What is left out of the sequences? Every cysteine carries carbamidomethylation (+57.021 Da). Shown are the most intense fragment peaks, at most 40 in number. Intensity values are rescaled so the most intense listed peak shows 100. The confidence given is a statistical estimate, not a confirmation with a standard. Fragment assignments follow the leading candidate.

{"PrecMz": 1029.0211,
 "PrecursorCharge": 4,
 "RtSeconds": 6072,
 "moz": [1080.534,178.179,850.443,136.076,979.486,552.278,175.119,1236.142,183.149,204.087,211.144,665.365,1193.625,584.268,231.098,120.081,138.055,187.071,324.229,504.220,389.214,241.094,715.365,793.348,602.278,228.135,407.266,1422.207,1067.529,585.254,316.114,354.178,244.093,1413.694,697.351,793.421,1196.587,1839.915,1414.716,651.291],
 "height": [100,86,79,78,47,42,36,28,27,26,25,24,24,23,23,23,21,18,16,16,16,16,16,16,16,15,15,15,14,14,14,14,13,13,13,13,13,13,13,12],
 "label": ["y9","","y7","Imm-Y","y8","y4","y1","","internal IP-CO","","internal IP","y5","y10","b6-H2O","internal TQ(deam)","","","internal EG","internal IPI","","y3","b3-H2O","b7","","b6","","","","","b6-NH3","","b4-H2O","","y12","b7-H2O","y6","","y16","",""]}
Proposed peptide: NGSITQ(deam)IPILTMPN(deam)DDITHPIPDLTGYITEGQIYVDR, probability 0.65; NGSITQ(deam)IPILTMPNDDITHPIPDLTGYITEGQIYVDR picked at isotope +1, probability 0.20

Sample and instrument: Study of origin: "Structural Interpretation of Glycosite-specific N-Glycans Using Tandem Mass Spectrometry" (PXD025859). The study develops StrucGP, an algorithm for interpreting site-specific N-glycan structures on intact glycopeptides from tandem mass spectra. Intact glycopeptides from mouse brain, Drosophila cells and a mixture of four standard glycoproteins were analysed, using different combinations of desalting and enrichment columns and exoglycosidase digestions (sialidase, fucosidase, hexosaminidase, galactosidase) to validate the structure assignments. Recorded for this sample: organism: Mus musculus; material: brain; treatment: sialidase. The proteins had been digested by trypsin. The mass spectrometer used was Orbitrap Fusion Lumos, with HCD as the fragmentation method.